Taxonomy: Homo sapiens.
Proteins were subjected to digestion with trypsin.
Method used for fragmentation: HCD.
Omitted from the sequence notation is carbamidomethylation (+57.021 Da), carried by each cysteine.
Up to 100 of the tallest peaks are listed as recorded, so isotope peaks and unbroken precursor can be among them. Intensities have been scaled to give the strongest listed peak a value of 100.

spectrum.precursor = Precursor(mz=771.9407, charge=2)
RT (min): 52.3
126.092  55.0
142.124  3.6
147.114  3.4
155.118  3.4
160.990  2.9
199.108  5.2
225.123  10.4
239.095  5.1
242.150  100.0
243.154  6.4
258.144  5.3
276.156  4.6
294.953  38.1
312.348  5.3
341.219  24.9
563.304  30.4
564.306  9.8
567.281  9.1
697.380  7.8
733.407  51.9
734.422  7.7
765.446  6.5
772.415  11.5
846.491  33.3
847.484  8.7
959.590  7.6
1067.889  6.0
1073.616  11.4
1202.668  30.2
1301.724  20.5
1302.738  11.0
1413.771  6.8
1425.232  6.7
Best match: (+42.01)-AKVENLLGISSLEK - 99%
Modified residues: acetylation on the N-terminus
Molecular formula: C68H119N17O23
Precursor error: +0.2 ppm
Share of listed intensity explained: 69%
Backbone bonds with an ion: 9 of 13
Protein: Hexosaminidase D (HEXD, Q8WVB3)
Protein positions: 336-349
Order not fixed by the main ion series: A1-K2, G8-I9, S10-L12
Peak annotations:
b2 242.15
y7 733.41
y8 846.49
y5 563.30
y11 1202.67
b3 341.22
y12 1301.72
y10 1073.62
y12 iso1 1302.74
b2-NH3 225.12
y5 iso1 564.31
b5-NH3 567.28
b6 697.38
y9 959.59
b2 iso1 243.15
y2-H2O 258.14
y2 276.16
y1 147.11